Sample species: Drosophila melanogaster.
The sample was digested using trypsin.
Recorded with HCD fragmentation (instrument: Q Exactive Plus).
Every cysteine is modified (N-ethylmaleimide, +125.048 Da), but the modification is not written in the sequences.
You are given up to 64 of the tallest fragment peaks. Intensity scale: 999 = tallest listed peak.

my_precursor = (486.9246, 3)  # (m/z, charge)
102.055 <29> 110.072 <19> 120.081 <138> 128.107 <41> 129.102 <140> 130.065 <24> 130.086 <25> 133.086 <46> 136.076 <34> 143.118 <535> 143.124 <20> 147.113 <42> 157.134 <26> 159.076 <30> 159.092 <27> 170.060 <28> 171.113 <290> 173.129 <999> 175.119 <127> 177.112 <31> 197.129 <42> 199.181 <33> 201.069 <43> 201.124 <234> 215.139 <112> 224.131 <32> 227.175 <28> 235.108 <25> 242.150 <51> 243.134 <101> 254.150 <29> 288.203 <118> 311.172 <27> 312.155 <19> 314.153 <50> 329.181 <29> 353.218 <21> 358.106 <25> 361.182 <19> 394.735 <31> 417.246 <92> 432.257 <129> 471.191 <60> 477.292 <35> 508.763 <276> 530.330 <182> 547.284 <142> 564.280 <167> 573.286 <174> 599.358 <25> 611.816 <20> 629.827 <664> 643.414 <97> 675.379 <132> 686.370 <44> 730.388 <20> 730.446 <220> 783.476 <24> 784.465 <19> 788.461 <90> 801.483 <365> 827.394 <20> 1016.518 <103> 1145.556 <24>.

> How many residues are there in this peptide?
The peptide has 12 residues.

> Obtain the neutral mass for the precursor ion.
Using (m/z − 1.00728) × 3, the mass is 1457.752 Da.

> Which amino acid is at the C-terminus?
Arginine (R).

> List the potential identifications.
#1 SLLECLKDSGLR	firm, 99%

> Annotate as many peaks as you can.
102.055 is immonium E, 143.118 is internal GL-28, 171.113 is internal GL, 173.129 is a2, 175.119 is y1, 199.181 is internal LL-28, 201.124 is b2, 215.139 is internal LE-28, 227.175 is internal LL, 243.134 is internal LE, 288.203 is y2, 358.106 is internal EC, 394.735 is y7^2, 432.257 is y4, 471.191 is internal LEC, 508.763 is y8^2, 547.284 is y5, 564.280 is y9-18^2, 573.286 is y9^2, 629.827 is y10^2, 675.379 is y6, 686.370 is y11^2, 788.461 is y7, 1016.518 is y8, 1145.556 is y9